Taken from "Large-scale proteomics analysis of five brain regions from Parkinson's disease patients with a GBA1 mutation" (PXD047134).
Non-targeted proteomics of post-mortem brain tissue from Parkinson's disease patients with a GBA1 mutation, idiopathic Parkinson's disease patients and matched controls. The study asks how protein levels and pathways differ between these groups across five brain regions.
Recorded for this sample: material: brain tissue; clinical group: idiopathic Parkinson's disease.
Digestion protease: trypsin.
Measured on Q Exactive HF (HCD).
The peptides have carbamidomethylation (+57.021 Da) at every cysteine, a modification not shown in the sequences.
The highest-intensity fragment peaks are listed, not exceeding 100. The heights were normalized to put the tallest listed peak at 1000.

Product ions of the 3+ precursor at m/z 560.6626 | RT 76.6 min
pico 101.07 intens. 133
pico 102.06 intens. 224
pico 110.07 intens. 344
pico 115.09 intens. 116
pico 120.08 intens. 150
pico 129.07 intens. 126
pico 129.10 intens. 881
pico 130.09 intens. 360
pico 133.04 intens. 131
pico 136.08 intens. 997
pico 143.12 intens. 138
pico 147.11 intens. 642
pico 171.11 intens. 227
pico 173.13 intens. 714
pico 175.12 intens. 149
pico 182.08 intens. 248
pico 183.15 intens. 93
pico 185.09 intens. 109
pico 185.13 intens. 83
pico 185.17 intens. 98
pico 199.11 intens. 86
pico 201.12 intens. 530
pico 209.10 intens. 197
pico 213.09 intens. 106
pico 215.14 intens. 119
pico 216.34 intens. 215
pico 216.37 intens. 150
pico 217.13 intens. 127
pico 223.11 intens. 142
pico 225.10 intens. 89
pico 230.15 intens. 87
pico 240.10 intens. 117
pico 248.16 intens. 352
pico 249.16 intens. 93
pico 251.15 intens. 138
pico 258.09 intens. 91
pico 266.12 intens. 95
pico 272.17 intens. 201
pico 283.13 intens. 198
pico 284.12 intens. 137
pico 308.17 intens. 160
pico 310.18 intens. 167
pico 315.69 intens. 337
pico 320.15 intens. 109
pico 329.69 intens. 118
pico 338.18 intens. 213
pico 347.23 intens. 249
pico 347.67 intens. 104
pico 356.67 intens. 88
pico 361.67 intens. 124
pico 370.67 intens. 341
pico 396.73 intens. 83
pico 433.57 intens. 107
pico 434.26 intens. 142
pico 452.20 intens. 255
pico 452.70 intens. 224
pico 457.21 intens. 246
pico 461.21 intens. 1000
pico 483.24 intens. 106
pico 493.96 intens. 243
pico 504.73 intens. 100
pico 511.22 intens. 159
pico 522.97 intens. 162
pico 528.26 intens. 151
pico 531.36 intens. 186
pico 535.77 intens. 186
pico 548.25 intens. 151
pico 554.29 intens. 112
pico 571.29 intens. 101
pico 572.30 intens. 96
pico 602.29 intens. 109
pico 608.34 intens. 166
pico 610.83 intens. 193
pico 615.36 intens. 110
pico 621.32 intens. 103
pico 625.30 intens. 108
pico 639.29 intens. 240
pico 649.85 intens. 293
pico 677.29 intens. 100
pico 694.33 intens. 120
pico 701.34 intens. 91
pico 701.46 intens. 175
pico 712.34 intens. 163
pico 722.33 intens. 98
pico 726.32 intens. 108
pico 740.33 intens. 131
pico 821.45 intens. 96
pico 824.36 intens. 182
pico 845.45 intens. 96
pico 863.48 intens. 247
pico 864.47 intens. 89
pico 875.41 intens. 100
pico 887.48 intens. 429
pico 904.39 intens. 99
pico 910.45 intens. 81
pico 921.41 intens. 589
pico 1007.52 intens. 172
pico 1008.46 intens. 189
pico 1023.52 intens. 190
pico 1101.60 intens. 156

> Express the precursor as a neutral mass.
Take the m/z, subtract 1.00728, multiply what remains by 3, and you get 1678.966 Da.

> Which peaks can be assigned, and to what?
m/z 102.06: Imm-E
m/z 110.07: Imm-H
m/z 129.10: y1-H2O
m/z 130.09: y1-NH3
m/z 147.11: y1
m/z 173.13: a2
m/z 201.12: b2
m/z 217.13: b4-H2O 2+
m/z 230.15: y2-H2O
m/z 248.16: y2
m/z 338.18: b3
m/z 347.23: y3
m/z 493.96: y14 3+
m/z 522.97: y15 3+
m/z 531.36: y5
m/z 610.83: b12 2+
m/z 615.36: y12 2+
m/z 701.46: y7
m/z 1101.60: y11

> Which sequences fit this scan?
LSHLKPSSEGLAIVTK (99%)